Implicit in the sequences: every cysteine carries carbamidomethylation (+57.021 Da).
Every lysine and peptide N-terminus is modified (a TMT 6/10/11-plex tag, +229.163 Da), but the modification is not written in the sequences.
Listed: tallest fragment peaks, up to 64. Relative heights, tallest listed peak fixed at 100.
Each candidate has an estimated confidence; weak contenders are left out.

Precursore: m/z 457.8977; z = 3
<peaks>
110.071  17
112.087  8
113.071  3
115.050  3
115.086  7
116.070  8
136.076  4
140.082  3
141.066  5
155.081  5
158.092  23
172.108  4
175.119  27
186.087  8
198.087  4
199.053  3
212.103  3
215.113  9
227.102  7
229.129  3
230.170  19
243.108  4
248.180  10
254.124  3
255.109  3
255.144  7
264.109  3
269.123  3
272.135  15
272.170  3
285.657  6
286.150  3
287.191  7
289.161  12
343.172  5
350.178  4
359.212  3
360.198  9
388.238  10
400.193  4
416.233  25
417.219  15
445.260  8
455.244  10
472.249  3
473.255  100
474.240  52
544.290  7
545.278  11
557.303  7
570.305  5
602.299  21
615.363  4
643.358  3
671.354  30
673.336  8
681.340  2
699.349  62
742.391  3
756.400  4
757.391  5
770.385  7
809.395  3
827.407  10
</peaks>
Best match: GEGPEAGAGGAGGR
Certainty: almost certain, 99%
Mods: only the fixed ones; Formula: C52[13C]4H91N18[15N]O21; Theoretical neutral mass: 1370.6741 Da; Bond coverage: 12 of 13; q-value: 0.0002; From protein: Isoform 2 of Extended synaptotagmin-2 (ESYT2, A0FGR8-2); Position in protein: 54-67; Measured neutral mass: 1370.671 Da
Annotation:
<peaks>
110.071  17 = none
112.087  8 = immonium R-NH3
113.071  3 = none
115.050  3 = int GG
115.086  7 = none
116.070  8 = none
136.076  4 = none
140.082  3 = none
141.066  5 = none
155.081  5 = int GP
158.092  23 = y1-NH3
172.108  4 = none
175.119  27 = y1
186.087  8 = int GAG
198.087  4 = none
199.053  3 = none
212.103  3 = none
215.113  9 = y2-NH3
227.102  7 = int PE
229.129  3 = none
230.170  19 = cleaved tag
243.108  4 = int GAGG
248.180  10 = none
254.124  3 = none
255.109  3 = none
255.144  7 = none
264.109  3 = none
269.123  3 = none
272.135  15 = y3-NH3
272.170  3 = none
285.657  6 = none
286.150  3 = none
287.191  7 = b1
289.161  12 = y3
343.172  5 = y4-NH3
350.178  4 = none
359.212  3 = none
360.198  9 = y4
388.238  10 = a2
400.193  4 = y5-NH3
416.233  25 = b2
417.219  15 = y5
445.260  8 = a3
455.244  10 = b3-H2O
472.249  3 = none
473.255  100 = b3
474.240  52 = y6
544.290  7 = none
545.278  11 = y7
557.303  7 = none
570.305  5 = b4
602.299  21 = y8
615.363  4 = none
643.358  3 = none
671.354  30 = a5
673.336  8 = y9
681.340  2 = b5-H2O
699.349  62 = b5
742.391  3 = a6
756.400  4 = none
757.391  5 = none
770.385  7 = b6
809.395  3 = b7-H2O
827.407  10 = b7
</peaks>

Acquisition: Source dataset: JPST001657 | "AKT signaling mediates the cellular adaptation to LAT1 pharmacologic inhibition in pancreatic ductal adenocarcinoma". In terms of species, the sample is from Homo sapiens. Conditions of this sample: strain: MIA PaCa-2; material: cells. Proteolytic enzyme: trypsin. Acquisition instrument: Q Exactive.